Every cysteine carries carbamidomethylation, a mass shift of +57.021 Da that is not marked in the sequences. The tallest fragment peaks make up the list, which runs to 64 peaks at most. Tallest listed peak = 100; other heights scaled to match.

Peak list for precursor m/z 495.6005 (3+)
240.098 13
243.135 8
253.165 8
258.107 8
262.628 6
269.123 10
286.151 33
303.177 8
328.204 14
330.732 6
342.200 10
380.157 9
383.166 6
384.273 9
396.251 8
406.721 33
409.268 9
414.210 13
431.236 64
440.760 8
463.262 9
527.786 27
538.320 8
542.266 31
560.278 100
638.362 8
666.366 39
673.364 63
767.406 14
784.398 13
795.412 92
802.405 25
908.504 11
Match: LRRQEEIEQQR (99%)
Elemental formula: C60H105N23O21
Precursor error: -3.9 ppm
Matched intensity: 84%
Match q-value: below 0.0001
Taxon: Leishmania mexicana
Fragment ions: 560.28 y(4); 795.41 b(6)-NH3; 431.24 y(3); 673.36 y(5); 666.37 b(5)-NH3; 286.15 y(2)-NH3; 406.72 b(6) 2+; 542.27 y(4)-H2O; 527.79 b(8) 2+; 802.41 y(6); 240.10 internal QE-H2O; 414.21 y(3)-NH3; 784.40 y(6)-H2O; 342.20 b(5) 2+; 463.26 b(7) 2+; 409.27 b(3)-NH3; 253.17 b(2)-NH3; 303.18 y(2); 258.11 internal QE; 243.14 internal EI

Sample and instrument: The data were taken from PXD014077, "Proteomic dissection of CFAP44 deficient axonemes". Sampled organism(s): Leishmania mexicana MHOM/GT/2001/U1103. The study asks how loss of the axonemal protein CFAP44 changes the protein composition of the Leishmania mexicana flagellar axoneme. Flagellar skeletons were purified from CFAP44 knockout promastigotes and the parental Cas9 T7 line and compared by label-free quantitative proteomics. Experimental condition: strain: MHOM/GT/2001/U1103 Cas9 T7; material: flagellar skeletons (axonemes) of promastigotes; genotype: parental (Cas9 T7); extract: detergent- and salt-insoluble flagellar skeleton fraction. Protein cleavage by trypsin. The measurements used Q Exactive as the mass spectrometer and HCD for fragmentation.